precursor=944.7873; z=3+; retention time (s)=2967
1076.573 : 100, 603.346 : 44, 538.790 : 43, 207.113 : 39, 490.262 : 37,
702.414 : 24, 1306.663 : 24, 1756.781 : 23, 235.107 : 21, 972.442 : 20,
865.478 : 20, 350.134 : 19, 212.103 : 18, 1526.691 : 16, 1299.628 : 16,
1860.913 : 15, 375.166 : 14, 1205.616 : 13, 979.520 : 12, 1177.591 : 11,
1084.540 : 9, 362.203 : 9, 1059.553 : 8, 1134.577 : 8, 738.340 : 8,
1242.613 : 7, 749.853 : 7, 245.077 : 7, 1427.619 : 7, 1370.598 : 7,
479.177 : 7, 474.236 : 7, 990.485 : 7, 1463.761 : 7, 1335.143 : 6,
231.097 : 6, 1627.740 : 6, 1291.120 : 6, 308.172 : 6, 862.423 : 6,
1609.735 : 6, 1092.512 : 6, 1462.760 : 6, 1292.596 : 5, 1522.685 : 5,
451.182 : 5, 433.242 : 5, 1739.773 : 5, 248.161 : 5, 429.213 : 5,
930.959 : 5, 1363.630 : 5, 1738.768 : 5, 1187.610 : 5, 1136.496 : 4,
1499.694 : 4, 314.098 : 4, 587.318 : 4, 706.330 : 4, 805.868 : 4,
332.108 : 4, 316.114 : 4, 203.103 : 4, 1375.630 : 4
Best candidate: YADESVGLHPWDGVTEPNYVLGANTK
How sure: 0.99
Modified residues: none; Elemental formula: C127H186N32O42; Calculated mass: 2831.3402 Da; Share of listed intensity explained: 90%; Cleavages seen: 19 of 25; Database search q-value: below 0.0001; Species: Cupriavidus necator; Observed mass: 2831.340 Da
Fragment ions: y2 = 248.161, y3 = 362.203, y4 = 433.242, y5 = 490.262, y6 = 603.346, y7 = 702.414, y8 = 865.478, y9 = 979.520, y10 = 1076.573, y10 2+ = 538.790, y11 = 1205.616, y12 = 1306.663, y14 = 1462.760, y17 = 1860.913, y17 2+ = 930.959, y20 2+ = 1084.540, y22 2+ = 1177.591, y24 2+ = 1299.628, y25 2+ = 1335.143, b2 = 235.107, b3 = 350.134, b4 = 479.177, b9 = 972.442, b12 = 1370.598, b13 = 1427.619, b14 = 1526.691, b15 = 1627.740, b16 = 1756.781, y10-NH3 = 1059.553, y11-H2O = 1187.610, y18-H2O 2+ = 990.485, y24-NH3 2+ = 1291.120, b15-H2O = 1609.735, b16-H2O = 1738.768, a2 = 207.113, a4 = 451.182, internal-TE-CO = 203.103, internal-PN = 212.103, internal-TE = 231.097, internal-DE = 245.077, internal-GLH = 308.172, internal-DES-H2O = 314.098, internal-ADE = 316.114, internal-DES = 332.108, internal-PNY = 375.166, internal-PNYV = 474.236, internal-PNYVL = 587.318, y14 13C = 1463.761, b16-H2O 13C = 1739.773

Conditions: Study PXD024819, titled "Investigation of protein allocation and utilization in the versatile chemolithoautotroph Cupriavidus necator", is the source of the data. Organism(s): Cupriavidus necator H16. Experimental condition: strain: H16 (DSM 428); genome: GCA_000009285.2; material: whole cells; setting: chemostat steady state; medium: minimal medium, ammonium limitation (fructose carbon source); dilution rate: 0.20 per hour. Peptides were produced with trypsin as the protease. MS/MS on Q Exactive HF, fragmentation by HCD.